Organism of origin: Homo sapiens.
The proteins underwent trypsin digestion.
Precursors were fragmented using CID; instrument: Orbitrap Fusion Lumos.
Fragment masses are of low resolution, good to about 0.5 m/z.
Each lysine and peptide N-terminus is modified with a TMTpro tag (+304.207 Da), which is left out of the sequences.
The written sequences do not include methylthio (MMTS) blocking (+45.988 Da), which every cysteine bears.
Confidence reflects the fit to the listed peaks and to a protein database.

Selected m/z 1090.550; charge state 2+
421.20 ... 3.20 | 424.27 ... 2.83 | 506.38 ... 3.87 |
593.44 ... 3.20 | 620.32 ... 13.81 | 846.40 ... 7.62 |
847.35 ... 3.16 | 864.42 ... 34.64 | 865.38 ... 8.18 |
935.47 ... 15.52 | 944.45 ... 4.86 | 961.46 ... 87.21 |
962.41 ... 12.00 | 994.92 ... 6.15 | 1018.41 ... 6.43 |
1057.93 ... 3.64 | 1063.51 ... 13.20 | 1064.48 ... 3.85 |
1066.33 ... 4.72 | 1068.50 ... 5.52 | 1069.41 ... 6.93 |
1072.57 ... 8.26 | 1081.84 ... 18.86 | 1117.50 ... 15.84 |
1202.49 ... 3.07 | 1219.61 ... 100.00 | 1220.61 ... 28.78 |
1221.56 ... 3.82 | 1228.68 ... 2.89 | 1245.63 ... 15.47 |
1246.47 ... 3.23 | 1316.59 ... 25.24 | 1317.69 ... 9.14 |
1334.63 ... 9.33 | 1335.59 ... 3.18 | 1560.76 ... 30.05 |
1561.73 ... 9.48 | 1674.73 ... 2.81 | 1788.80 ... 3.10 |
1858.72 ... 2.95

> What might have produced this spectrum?
1. SNNPEDGVQAPSSTAVFR [99%]

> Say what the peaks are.
421.20 = y3+; 506.38 = b2+; 593.44 = y5+; 620.32 = b3+; 864.42 = y8+; 865.38 = y8+ iso1; 935.47 = y9+; 944.45 = b6-NH3+; 961.46 = b6+; 962.41 = b6+ iso1; 1018.41 = b7+; 1063.51 = y10+; 1064.48 = y10+ iso1; 1081.84 = precursor-H2O++; 1117.50 = b8+; 1202.49 = y12-NH3+; 1219.61 = y12+; 1220.61 = y12+ iso1; 1228.68 = b9-NH3+; 1245.63 = b9+; 1246.47 = b9+ iso1; 1316.59 = b10+; 1317.69 = b10+ iso1; 1334.63 = y13+; 1335.59 = y13+ iso1; 1560.76 = y15+; 1561.73 = y15+ iso1; 1674.73 = y16+; 1788.80 = y17+

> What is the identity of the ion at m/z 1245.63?
m/z 1245.63 represents b9+, namely the first 9 residues (SNNPEDGVQ), charge 1+.

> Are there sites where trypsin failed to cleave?
Zero missed sites.